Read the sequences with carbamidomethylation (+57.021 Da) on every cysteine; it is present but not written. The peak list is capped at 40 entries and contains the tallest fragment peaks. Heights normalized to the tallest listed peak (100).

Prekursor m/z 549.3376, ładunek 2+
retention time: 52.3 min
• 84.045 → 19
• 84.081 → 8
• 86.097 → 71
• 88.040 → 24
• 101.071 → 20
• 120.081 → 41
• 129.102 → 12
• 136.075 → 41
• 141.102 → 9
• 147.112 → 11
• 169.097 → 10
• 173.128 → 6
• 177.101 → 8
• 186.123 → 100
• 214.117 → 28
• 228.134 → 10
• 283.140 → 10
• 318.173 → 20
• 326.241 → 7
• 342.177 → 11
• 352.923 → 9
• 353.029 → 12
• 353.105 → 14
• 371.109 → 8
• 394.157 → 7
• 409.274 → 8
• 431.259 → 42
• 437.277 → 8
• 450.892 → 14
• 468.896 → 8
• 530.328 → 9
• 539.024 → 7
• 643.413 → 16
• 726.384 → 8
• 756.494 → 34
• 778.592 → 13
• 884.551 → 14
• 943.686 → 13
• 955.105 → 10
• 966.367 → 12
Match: NVQLLVIGNK, probability 99%
Chemical formula: C49H88N14O14; Precursor mass error: +0.2 ppm; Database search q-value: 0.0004
Peak assignments: a2 at 186.123 | immonium L/I at 86.097 | y4 at 431.259 | y7 at 756.494 | b2 at 214.117 | immonium Q at 101.071 | y3 at 318.173 | immonium Q-NH3 at 84.045 | y6 at 643.413 | y8 at 884.551 | y1-H2O at 129.102 | y1 at 147.112 | b3 at 342.177 | int VQ at 228.134 | y5 at 530.328 | immonium K-NH3 at 84.081 | int LLV at 326.241

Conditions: Origin (species): Paramecium tetraurelia. Proteins were subjected to digestion with trypsin. Analysis was carried out on timsTOF Pro 2.